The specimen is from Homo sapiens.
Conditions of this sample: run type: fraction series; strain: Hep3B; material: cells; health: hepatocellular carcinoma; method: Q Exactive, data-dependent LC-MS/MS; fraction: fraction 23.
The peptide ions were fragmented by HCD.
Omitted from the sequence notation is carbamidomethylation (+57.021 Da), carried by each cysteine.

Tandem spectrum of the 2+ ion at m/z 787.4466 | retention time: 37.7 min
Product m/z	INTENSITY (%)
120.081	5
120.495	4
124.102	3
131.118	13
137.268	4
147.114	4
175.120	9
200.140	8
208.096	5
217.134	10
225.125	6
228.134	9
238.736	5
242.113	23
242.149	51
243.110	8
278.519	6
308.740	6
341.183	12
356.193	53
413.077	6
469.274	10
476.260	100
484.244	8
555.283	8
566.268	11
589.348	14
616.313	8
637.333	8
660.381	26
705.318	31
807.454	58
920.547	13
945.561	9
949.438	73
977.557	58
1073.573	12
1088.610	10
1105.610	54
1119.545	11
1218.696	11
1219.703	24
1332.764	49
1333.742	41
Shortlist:
* IQNLQGLFALPFGR: very strong
Chemical formula: C74H116N20O18 | Theoretical neutral mass: 1572.8776 Da | Precursor mass error: +0.6 ppm | Intensity explained: 62% | Protein match: E3 ubiquitin-protein ligase TRIP12 (TRIP12, Q14669) | Neutral mass: 1572.879 Da | Residues the ladder does not order: I1-Q2, P11-G13
Peak labels:
imm(F): 120.08
y1: 175.12
NL-CO internal: 200.14
b2-NH3: 225.13
NL internal: 228.13
b2: 242.15
QN internal: 243.11
b3: 356.19
b4: 469.27
y4: 476.26
y5: 589.35
b6-NH3: 637.33
y6: 660.38
y7: 807.45
y8: 920.55
y9: 977.56
y10-NH3: 1088.61
y10: 1105.61
y11: 1218.70
y12: 1332.76